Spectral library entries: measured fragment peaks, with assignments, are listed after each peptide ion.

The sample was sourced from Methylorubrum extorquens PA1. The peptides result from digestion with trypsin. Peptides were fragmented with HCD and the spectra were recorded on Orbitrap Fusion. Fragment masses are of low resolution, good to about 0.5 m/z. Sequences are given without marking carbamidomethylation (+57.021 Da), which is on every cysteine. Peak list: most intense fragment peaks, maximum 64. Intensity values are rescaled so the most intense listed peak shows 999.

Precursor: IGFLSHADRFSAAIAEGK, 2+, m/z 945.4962
936.6 = 999 precursor-H2O^2
687.6 = 816
902.6 = 781
404.1 = 767 y(4)
1486.9 = 537 b(14)
843.9 = 416 b(16)^2
875.1 = 412
872.8 = 393 b(17)^2
779.5 = 371 b(15)^2
677.0 = 342
841.6 = 329 b(8)
939.8 = 293
616.3 = 293
797.1 = 287
1373.8 = 286 b(13)
663.8 = 275
1049.7 = 275 y(10)
890.1 = 271
1081.3 = 268
1032.7 = 260 y(10)-NH3
536.9 = 252
1051.1 = 251
744.4 = 237
770.3 = 234
907.8 = 233
1078.1 = 231
924.2 = 228
120.2 = 227 imm F
353.2 = 227
547.3 = 225
861.2 = 215
1134.1 = 215
1686.9 = 215 b(16)
333.2 = 213 y(3)
691.3 = 206
295.2 = 205
705.9 = 205
618.5 = 202 y(12)^2
915.9 = 197
204.2 = 194 y(2)
880.6 = 191
927.6 = 188
906.1 = 187
930.5 = 182
884.7 = 182
901.5 = 180
920.8 = 180
1375.1 = 178
1557.9 = 178 b(15)
569.1 = 176
518.3 = 172 b(5)
790.1 = 171
844.6 = 170
1165.6 = 170
820.4 = 168
517.4 = 167 y(5)
678.3 = 165
809.6 = 164
827.5 = 163
1009.3 = 162
917.3 = 162
376.6 = 161
1173.4 = 161
598.7 = 159
Confidence: 99%

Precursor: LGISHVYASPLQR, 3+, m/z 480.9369
569.5 = 999
668.5 = 714
136.1 = 549 imm Y
835.6 = 518
179.1 = 482
664.7 = 475 y(12)^2
513.3 = 424 y(4) or b(10)^2
600.4 = 372 y(5)
580.3 = 343
744.5 = 336
560.7 = 336
834.7 = 335 y(7)
571.5 = 316
748.3 = 302
201.2 = 292
173.1 = 286
129.1 = 285
671.5 = 282 y(6)
257.2 = 271
570.5 = 242
285.1 = 239
536.1 = 226 y(9)^2
601.5 = 218
258.0 = 215
175.1 = 203 y(1)
581.2 = 203
369.2 = 197
416.4 = 195 y(3)
216.1 = 189
242.1 = 188
494.3 = 187
933.7 = 185 y(8)
474.9 = 183
324.4 = 181
339.1 = 175
514.4 = 174
466.3 = 174
145.2 = 173
665.6 = 171
749.3 = 170
295.1 = 168
607.4 = 157 b(6)
491.7 = 154
470.2 = 152
217.2 = 151
637.3 = 148
672.5 = 148 y(6) isotope
495.4 = 146
935.1 = 145
735.8 = 141
185.2 = 140
171.1 = 138 b(2)
187.1 = 138
424.5 = 137 y(11)^3
497.1 = 136
130.2 = 135
387.1 = 133
523.8 = 131
183.2 = 130
275.1 = 128
155.2 = 127
147.3 = 127
576.4 = 127
225.0 = 123
Confidence: 99%

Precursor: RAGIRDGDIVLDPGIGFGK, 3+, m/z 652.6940
641.4 = 999 b(12)^2
643.6 = 476
646.4 = 378 precursor-H2O^3
675.4 = 259 y(7)
609.3 = 250
869.7 = 227
421.3 = 191 b(8)^2
120.1 = 190 imm F
618.3 = 181
647.4 = 173
642.7 = 153
129.1 = 142 a(1) or y(1)-H2O
865.7 = 138
635.2 = 136
571.2 = 135
778.6 = 129
136.2 = 123
644.8 = 116
444.7 = 114
640.4 = 109
714.6 = 103
755.3 = 98
630.7 = 96
592.3 = 95
864.6 = 90
634.3 = 89
676.4 = 88 y(7) isotope
600.6 = 82
272.2 = 82
454.2 = 81
503.9 = 79
833.0 = 78
324.4 = 77
230.2 = 76
212.4 = 75
807.2 = 75
566.8 = 73
175.0 = 73
711.9 = 73
852.4 = 72
849.4 = 71
780.3 = 71
766.7 = 70
504.8 = 69
604.9 = 68
909.0 = 68
762.6 = 68
607.1 = 68
143.2 = 68 b(3)^2
534.6 = 67
893.5 = 65
518.8 = 65
615.9 = 65 y(12)^2
147.2 = 65 y(1)
746.0 = 64
748.4 = 64
249.0 = 64
1057.5 = 63
333.5 = 63
773.1 = 63
204.1 = 63 y(2)
494.0 = 62
556.3 = 62
860.4 = 62
Confidence: 99%

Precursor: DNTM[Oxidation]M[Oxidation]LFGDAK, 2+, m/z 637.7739
629.1 = 999 precursor-H2O^2
218.2 = 885 y(2)
537.2 = 546 y(5)
129.2 = 497 y(1)-H2O
523.4 = 471 y(9)^2
619.5 = 465
390.1 = 428 y(4)
230.1 = 404 b(2)
616.9 = 381
482.3 = 368
136.1 = 338
574.2 = 315
297.1 = 312
944.4 = 294 y(8)
545.6 = 289
472.9 = 285 y(8)^2
797.4 = 285 y(7)
1046.6 = 256
185.1 = 254
630.0 = 249
733.5 = 231
341.1 = 228
620.2 = 227
597.3 = 227
625.3 = 225 b(5)
632.2 = 224
603.9 = 222
731.2 = 219
331.2 = 218 b(3)
572.1 = 209
120.1 = 208 imm F
553.7 = 208
649.9 = 205
460.0 = 199
603.1 = 199
599.0 = 197
214.3 = 195
676.4 = 194
705.8 = 184
585.5 = 183
159.1 = 183
621.0 = 182
975.7 = 182
746.2 = 181
244.1 = 177
544.4 = 176
508.9 = 176
591.8 = 175
607.8 = 171
600.2 = 170
487.5 = 169
613.4 = 169
650.6 = 165
818.7 = 160
538.3 = 160 y(5) isotope
445.8 = 158
981.7 = 157
268.1 = 157
565.5 = 155
567.8 = 155
540.2 = 154
313.1 = 154 b(3)-H2O
272.1 = 153
147.2 = 151 y(1)
Confidence: 99%